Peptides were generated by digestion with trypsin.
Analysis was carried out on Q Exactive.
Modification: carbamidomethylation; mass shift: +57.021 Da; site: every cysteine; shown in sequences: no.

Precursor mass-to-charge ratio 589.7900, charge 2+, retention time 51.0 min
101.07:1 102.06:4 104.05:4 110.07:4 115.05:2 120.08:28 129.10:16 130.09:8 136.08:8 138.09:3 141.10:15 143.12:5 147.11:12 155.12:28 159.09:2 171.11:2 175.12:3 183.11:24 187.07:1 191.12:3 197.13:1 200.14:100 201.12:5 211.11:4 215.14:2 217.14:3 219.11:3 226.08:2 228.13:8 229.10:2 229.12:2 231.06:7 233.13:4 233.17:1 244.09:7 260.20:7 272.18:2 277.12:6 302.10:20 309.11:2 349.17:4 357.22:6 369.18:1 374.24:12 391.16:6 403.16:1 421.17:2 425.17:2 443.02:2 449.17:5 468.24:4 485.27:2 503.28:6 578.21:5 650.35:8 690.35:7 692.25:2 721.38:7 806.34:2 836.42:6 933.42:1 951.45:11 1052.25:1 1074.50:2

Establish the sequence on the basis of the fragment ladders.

Precursor record: m/z 589.7900 | charge 2+ | neutral mass 1177.565 Da.

y ladder, starting at 19.018 for water plus a proton, read from the C-terminus:
y1 147.11: +128.09 = K
y2 260.20: +113.09 = L/I
y3 374.24: +114.04 = N
y4 503.28: +129.04 = E
y5 650.35: +147.07 = F
y6 721.38: +71.03 = A
y7 836.42: +115.04 = D
y8 951.45: +115.03 = D
Remaining mass between the last y ion and MH+: 227.12 = maybe A + R, or L/I + N, or Q + V; order not shown

Sequence with mass gaps: [227.12 Da]DDAFENLK. L is written for L/I.

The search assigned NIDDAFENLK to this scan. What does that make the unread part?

NI weighs 227.127, for the gap of 227.12.
Calculated mass 1177.562 Da; observed 1177.565 Da.

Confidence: almost certain, 99%
Ion assignments: a2 200.14 | immonium F 120.08 | int. DDA 302.10 | y1-H2O 129.10 | y3 374.24 | y1 147.11 | y8 951.45 | y1-NH3 130.09 | y5 650.35 | b2 228.13 | y6 721.38 | y2 260.20 | int. DD 231.06 | int. EN 244.09 | int. FEN 391.16 | y7 836.42 | int. FE 277.12 | y3-NH3 357.22 | y4 503.28 | int. ID-CO 201.12 | int. DDAF 449.17 | b2-NH3 211.11 | immonium E 102.06 | int. AF 219.11 | int. AF-CO 191.12 | y4-H2O 485.27 | int. ID 229.12 | int. EN-H2O 226.08 | int. DA 187.07